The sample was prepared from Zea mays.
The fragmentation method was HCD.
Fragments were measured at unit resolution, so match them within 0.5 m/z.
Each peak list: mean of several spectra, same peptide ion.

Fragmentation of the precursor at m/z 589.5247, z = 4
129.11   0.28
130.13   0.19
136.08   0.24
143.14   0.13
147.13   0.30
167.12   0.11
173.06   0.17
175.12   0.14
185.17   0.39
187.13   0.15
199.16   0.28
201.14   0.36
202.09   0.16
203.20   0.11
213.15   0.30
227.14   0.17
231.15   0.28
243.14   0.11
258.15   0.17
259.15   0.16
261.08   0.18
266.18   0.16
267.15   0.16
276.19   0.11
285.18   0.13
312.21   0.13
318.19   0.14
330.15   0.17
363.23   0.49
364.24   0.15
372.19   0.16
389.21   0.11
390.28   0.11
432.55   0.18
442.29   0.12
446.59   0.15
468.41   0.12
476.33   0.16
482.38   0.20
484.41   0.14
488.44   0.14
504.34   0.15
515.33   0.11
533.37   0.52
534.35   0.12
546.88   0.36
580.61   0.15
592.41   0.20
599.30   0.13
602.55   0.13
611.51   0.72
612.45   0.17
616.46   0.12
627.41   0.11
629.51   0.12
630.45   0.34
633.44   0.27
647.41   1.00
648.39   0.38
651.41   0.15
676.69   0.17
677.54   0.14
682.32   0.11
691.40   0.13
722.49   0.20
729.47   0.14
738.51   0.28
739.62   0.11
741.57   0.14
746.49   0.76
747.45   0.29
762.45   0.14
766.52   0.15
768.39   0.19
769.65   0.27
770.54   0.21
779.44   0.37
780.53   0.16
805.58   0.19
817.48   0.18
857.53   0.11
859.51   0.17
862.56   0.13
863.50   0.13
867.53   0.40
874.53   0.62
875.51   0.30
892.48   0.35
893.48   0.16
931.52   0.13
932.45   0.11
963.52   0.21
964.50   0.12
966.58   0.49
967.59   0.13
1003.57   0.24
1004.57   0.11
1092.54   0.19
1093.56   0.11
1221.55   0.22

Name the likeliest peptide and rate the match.
  KHPEDDGIAEEMEGAVNGLSEK (prob. 99%)

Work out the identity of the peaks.
147.13  y1
266.18  b2
276.19  y2
363.23  y3 or b3
390.28  b7^2
476.33  y4
482.38  b9^2
515.33  y5-18
533.37  y5
534.35  y5+i
546.88  b10^2
611.51  b11^2
647.41  y6
648.39  y6+i
729.47  y7-17
741.57  b13^2
746.49  y7
747.45  y7+i
779.44  b7
780.53  b7+i
805.58  b15^2
817.48  y8
857.53  y9-17
874.53  y9
875.51  y9+i
892.48  b8
893.48  b8+i
963.52  b9
964.50  b9+i
1003.57  y10
1004.57  y10+i
1092.54  b10
1093.56  b10+i
1221.55  b11

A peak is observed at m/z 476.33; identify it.
The peak at m/z 476.33 is the ion y4, which here means the last 4 residues (LSEK), charge 1+.

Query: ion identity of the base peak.
The identity of the m/z 647.41 peak is y6: the last 6 residues (NGLSEK), charge 1+.

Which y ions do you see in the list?
y1, y2, y4, y5, y6, y7, y8, y9 and y10.

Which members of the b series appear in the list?
b2, b7, b8, b9, b10, b11, b13 and b15.